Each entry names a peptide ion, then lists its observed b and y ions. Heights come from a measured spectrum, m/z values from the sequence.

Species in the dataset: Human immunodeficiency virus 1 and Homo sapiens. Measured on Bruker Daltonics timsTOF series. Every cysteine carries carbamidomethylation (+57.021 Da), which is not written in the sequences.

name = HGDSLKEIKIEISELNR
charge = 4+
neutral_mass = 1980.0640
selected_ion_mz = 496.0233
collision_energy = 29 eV
m/e,Height,label
289.162,0.200,y2
310.115,0.141,b3
384.188,0.200,b7^2+
397.147,0.270,b4
402.246,1.000,y3
440.730,0.184,b8^2+
487.269,0.335,y8^2+
504.777,0.319,b9^2+
510.231,0.195,b5
531.289,0.562,y4
551.317,0.249,y9^2+
561.319,0.151,b10^2+
618.321,0.292,y5
625.841,0.454,b11^2+
638.326,0.146,b6
672.380,0.195,y11^2+
682.383,0.384,b12^2+
731.405,0.249,y6
767.368,0.260,b7
790.420,0.184,b14^2+
860.447,0.189,y7
880.452,0.373,b8
973.531,0.395,y8
1250.674,0.168,b11
//

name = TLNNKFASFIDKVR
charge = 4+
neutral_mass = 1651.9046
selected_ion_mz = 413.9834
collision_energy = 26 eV
m/e,Height,label
274.187,0.248,y2
315.700,0.425,y5^2+
402.282,0.531,y3
432.751,0.319,y7^2+
443.225,0.381,b4
468.269,0.487,y8^2+
517.309,1.000,y4
541.803,0.513,y9^2+
605.851,0.407,y10^2+
630.393,0.947,y5
662.872,0.593,y11^2+
777.462,0.531,y6
864.494,0.398,y7
935.531,0.274,y8
//

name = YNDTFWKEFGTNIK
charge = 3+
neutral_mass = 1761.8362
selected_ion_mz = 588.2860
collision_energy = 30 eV
m/e,Height,label
278.114,0.661,b2
468.761,0.774,y8^2+
532.309,0.597,y5
561.801,0.871,y9^2+
679.377,0.371,y6
685.859,0.436,y11^2+
743.372,1.000,y12^2+
800.394,0.709,y13^2+
808.420,0.468,y7
936.515,0.709,y8
1122.594,0.403,y9
//

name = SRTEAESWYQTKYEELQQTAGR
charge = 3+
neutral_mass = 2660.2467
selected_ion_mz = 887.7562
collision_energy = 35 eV
m/e,Height,label
404.225,0.440,y4
474.231,0.629,b4
532.284,0.612,y5
545.268,0.259,b5
555.746,0.336,b9^2+
619.775,0.319,b10^2+
660.342,0.396,y6
670.299,0.284,b11^2+
674.310,0.267,b6
712.362,1.000,y12^2+
734.347,0.379,b12^2+
761.342,0.379,b7
773.426,0.440,y7
815.878,0.561,b13^2+
880.400,0.362,b14^2+
902.469,0.302,y8
944.921,0.457,b15^2+
947.422,0.302,b8
994.479,0.466,y16^2+
1001.463,0.379,b16^2+
1031.512,0.233,y9
1059.000,0.845,y17^2+
1110.485,0.241,b9
1180.046,0.284,b19^2+
1194.575,0.241,y10
1244.075,0.457,b21^2+
//

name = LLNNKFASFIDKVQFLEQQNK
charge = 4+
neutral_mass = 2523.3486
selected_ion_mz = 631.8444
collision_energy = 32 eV
m/e,Height,label
389.214,0.442,y3
517.273,0.488,y4
631.349,0.802,y10^2+
632.340,0.651,b11^2+
646.315,0.384,y5
688.862,0.500,y11^2+
730.425,0.512,b6
745.404,0.721,y12^2+
745.922,0.442,b13^2+
862.454,0.360,y14^2+
888.494,0.291,b8
897.973,0.488,y15^2+
906.468,0.314,y7
971.507,1.000,y16^2+
1034.526,0.337,y8
1035.555,0.267,y17^2+
1092.576,0.360,y18^2+
1133.595,0.349,y9
1489.801,0.721,y12
//

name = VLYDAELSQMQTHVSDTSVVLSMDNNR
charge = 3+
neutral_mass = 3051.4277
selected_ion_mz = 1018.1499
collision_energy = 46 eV
m/e,Height,label
213.160,0.488,b2
289.162,0.219,y2
376.223,0.317,b3
403.205,0.252,y3
425.198,0.252,y7^2+
491.250,0.301,b4
518.232,0.309,y4
562.287,0.463,b5
649.272,0.358,y5
691.330,0.455,b6
736.304,0.732,y6
758.859,0.431,b13^2+
804.414,0.431,b7
837.399,0.342,y15^2+
849.388,1.000,y7
851.909,0.423,b15^2+
887.923,0.715,y16^2+
948.457,0.650,y8
959.946,0.325,b17^2+
1003.462,0.342,b18^2+
1017.473,0.561,y18^2+
1019.504,0.219,b9
1047.525,0.325,y9
1052.996,0.244,b19^2+
1081.502,0.374,y19^2+
1102.531,0.260,b20^2+
1125.018,0.521,y20^2+
1181.560,0.423,y21^2+
1235.605,0.260,y11
1246.081,0.317,y22^2+
1268.109,0.423,b23^2+
1281.600,0.358,y23^2+
1339.113,0.285,y24^2+
1420.645,0.504,y25^2+
//

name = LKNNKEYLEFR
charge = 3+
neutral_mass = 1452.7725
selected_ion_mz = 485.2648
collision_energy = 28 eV
m/e,Height,label
226.119,0.560,y3^2+
242.186,0.626,b2
322.187,0.440,y2
364.208,0.920,b6^2+
451.230,0.640,y3
549.783,0.613,y8^2+
564.314,0.800,y4
598.367,0.560,b5
606.804,1.000,y9^2+
670.852,0.894,y10^2+
727.377,0.427,y5
727.410,0.400,b6
856.420,0.813,y6
984.515,0.613,y7
1212.601,0.573,y9
//

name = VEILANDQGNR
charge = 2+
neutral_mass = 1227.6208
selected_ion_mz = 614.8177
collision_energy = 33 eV
m/e,Height,label
229.118,0.197,b2
342.202,0.326,b3
346.183,0.152,y3
455.286,0.225,b4
474.242,0.455,y4
589.269,0.298,y5
640.366,0.247,b6
703.312,0.292,y6
774.349,0.899,y7
887.433,1.000,y8
1000.517,0.225,y9
1129.560,0.360,y10
//

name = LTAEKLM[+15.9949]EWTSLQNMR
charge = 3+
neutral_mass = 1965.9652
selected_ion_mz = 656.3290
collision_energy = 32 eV
m/e,Height,label
272.160,0.667,b5^2+
420.202,0.478,y3
543.314,0.696,b5
548.261,0.507,y4
559.781,0.333,b9^2+
610.305,0.855,b10^2+
661.345,0.609,y5
710.363,0.725,b12^2+
748.377,0.391,y6
776.884,0.435,y12^2+
831.414,0.898,b14^2+
841.405,0.725,y13^2+
849.425,0.783,y7
876.924,0.594,y14^2+
927.448,0.942,y15^2+
932.476,1.000,b8
//

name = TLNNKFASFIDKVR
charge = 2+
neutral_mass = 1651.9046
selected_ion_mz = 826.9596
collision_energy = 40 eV
m/e,Height,label
402.282,0.657,y3
443.225,0.774,b4
517.309,0.304,y4
571.320,0.323,b5
630.393,0.343,y5
718.388,0.402,b6
777.462,0.461,y6
789.425,0.323,b7
864.494,1.000,y7
935.531,0.382,y8
1082.599,0.451,y9
1210.694,0.294,y10
1438.780,0.363,y12
//

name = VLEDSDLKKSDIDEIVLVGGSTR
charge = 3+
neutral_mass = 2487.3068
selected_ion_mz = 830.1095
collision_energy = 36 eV
m/e,Height,label
276.167,0.308,y2
342.202,0.291,b3
363.199,0.367,y3
420.220,0.547,y4
477.242,0.419,y5
544.261,0.393,b5
558.301,0.291,b10^2+
576.310,0.359,y6
615.814,0.410,b11^2+
672.356,0.231,b12^2+
689.394,0.735,y7
729.870,0.573,b13^2+
730.883,0.333,y14^2+
772.372,0.248,b7
788.462,1.000,y8
794.391,0.915,b14^2+
850.933,0.410,b15^2+
900.467,0.316,b8
901.547,0.231,y9
957.009,0.333,b17^2+
973.034,0.444,y18^2+
1006.544,0.684,b18^2+
1016.550,0.282,y19^2+
1030.589,0.325,y10
1035.054,0.513,b19^2+
1074.063,0.419,y20^2+
1115.594,0.248,b10
1138.584,0.214,y21^2+
1145.616,0.222,y11
//

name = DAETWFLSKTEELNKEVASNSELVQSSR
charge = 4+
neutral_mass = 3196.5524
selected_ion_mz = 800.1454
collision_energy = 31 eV
m/e,Height,label
316.114,0.317,b3
345.201,0.241,y6^2+
349.183,0.248,y3
477.242,0.386,y4
576.310,1.000,y5
638.828,0.579,y12^2+
654.809,0.269,b11^2+
689.394,0.490,y6
750.309,0.200,b6
818.437,0.483,y7
905.469,0.234,y8
961.463,0.290,b16^2+
1010.997,0.379,b17^2+
1046.515,0.297,b18^2+
1090.031,0.172,b19^2+
1147.053,0.179,b20^2+
1190.569,0.200,b21^2+
1255.090,0.290,b22^2+
1311.632,0.276,b23^2+
//